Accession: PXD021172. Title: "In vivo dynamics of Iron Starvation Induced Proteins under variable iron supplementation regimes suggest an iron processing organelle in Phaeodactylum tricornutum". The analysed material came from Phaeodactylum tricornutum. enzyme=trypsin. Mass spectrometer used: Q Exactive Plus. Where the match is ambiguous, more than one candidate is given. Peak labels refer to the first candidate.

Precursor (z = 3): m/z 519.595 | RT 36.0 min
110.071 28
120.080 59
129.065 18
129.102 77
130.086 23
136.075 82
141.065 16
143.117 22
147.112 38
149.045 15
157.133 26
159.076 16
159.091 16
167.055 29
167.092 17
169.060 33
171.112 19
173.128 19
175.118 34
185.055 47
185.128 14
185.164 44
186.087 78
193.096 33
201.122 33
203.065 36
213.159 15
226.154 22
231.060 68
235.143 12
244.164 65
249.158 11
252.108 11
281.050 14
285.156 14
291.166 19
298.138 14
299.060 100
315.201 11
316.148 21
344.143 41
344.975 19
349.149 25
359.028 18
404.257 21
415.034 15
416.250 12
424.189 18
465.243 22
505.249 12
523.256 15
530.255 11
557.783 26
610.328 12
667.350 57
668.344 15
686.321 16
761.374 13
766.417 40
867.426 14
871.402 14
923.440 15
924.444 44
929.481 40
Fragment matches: imm(Y) 136.075, y(1)-H2O 129.102, b(2) 231.060, y(2) 244.164, y(6) 667.350, b(3) 344.143, y(8) 929.481, y(7) 766.417, y(1) 147.112, a(2) 203.065, imm(H) 110.071, y(10)(2+) 557.783, internal GQY 349.149, y(1)-NH3 130.086, y(8)(2+) 465.243, y(2)-H2O 226.154, a(3) 316.148, internal GH(cam)TA 424.189, internal VGQ 285.156, y(4) 416.250, y(5) 610.328, y(3) 315.201
First choice: DDLVGQYVGH(cam)TAPK
Match probability: 90%
Modified residues: carbamidomethylation on H10; Chemical formula: C68H105N19O23; Monoisotopic mass: 1555.7631 Da; Matched intensity: 43%; From protein: AAA+ ATPase domain-containing protein (PHATRDRAFT_42728, B7FPB9); Location: 302-315; Taxon: Phaeodactylum tricornutum; Measured neutral mass: 1555.763 Da; Order not shown by the fragments: G5-Q6